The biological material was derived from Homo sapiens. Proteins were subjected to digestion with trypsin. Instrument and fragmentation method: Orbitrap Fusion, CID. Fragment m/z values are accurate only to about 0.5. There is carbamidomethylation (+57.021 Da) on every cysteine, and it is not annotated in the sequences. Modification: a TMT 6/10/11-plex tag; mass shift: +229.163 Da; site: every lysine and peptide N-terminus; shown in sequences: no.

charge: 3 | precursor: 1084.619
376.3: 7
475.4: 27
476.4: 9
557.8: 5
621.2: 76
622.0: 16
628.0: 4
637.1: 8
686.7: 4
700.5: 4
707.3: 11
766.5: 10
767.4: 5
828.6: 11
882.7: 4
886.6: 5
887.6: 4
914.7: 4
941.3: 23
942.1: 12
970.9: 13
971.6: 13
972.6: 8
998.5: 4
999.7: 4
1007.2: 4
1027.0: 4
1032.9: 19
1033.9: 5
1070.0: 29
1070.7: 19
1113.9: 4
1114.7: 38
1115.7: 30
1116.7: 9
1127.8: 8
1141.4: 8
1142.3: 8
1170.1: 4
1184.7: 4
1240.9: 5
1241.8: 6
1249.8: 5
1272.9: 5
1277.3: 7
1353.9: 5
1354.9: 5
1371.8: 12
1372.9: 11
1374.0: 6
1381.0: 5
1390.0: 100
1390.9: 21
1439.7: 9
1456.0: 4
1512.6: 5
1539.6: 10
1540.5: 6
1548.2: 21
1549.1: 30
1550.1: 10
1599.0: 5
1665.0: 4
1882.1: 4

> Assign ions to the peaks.
376.3 → y1 +K
475.4 → y2 +V
914.7 → y6
971.6 → y7 +G
1127.8 → y8 +R
1240.9 → y9 +L
621.2 → y9++
707.3 → y11++ +GD
941.3 → y15++
1070.0 → y18++ +ASV
970.9 → y23+++
700.5 → b2 +LK
886.6 → b4 +GE
999.7 → b5 +I
1114.7 → b6 +D
557.8 → b6++
1272.9 → b8 +AS
637.1 → b8++
1371.8 → b9 +V
1141.4 → b17++
1353.9 → b9-H2O
1354.9 → b9-NH3
476.4 → y2 13C
972.6 → y7 13C
1115.7 → b6 13C
1372.9 → b9 13C

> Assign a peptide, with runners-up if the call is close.
LKGEIDASVPELEGDLRGPQVDVK
Confidence in the match: 99%
Lower-ranked matches: none

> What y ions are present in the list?
y1, y2, y6, y7, y8, y9, y11, y15, y18 and y23.

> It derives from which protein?
Neuroblast differentiation-associated protein AHNAK (AHNAK, Q09666), residues 1795 to 1818.